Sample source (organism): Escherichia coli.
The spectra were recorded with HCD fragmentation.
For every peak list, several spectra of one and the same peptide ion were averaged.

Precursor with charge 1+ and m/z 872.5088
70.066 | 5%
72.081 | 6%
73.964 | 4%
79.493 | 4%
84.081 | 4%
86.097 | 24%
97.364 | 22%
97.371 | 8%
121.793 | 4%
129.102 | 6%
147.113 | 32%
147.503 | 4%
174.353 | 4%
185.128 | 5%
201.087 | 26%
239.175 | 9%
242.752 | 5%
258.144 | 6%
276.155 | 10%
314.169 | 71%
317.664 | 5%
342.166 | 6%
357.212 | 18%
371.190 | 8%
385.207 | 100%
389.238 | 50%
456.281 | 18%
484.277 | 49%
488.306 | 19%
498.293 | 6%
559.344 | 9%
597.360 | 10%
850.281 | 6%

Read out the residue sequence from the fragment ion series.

Converting the precursor at m/z 872.5088 (1+) to neutral mass gives 871.502 Da.

With water plus a proton (19.018) as the starting point, the y ladder from the C-terminus reads:
y1 147.113: +128.095 = K
y2 276.155: +129.042 = E
y3 389.238: +113.083 = L/I
y4 488.306: +99.068 = V
y5 559.344: +71.038 = A
Step from the final y ion to the whole peptide (MH+): 313.16 = residues not identified by this step

b ions, from the N-terminus, starting at a proton (1.007):
b2 201.087: +200.080 = a gap consistent with A + E, or C + P
b3 314.169: +113.082 = L/I
b4 385.207: +71.038 = A
b5 484.277: +99.070 = V
b6 597.360: +113.083 = L/I
End of the b ladder to MH+ - H2O: 257.14 = a gap consistent with E + K, or R + T

What the steps support is [200.080]LAVLEK; they leave the rest open. L stands for leucine or isoleucine, which have the same mass.

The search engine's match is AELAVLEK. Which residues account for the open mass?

200.080: AE, 200.080 by calculation
Calculated mass 871.501 Da; observed 871.502 Da.

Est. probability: 99%
What each peak is: {"72.081": "imm(V)", "84.081": "imm(K-NH3)", "86.097": "imm(L/I)", "129.102": "y1-H2O", "147.113": "y1", "185.128": "int. LA", "201.087": "b2", "258.144": "y2-H2O", "276.155": "y2", "314.169": "b3", "357.212": "a4", "385.207": "b4", "389.238": "y3", "456.281": "a5", "484.277": "b5", "488.306": "y4", "559.344": "y5", "597.360": "b6"}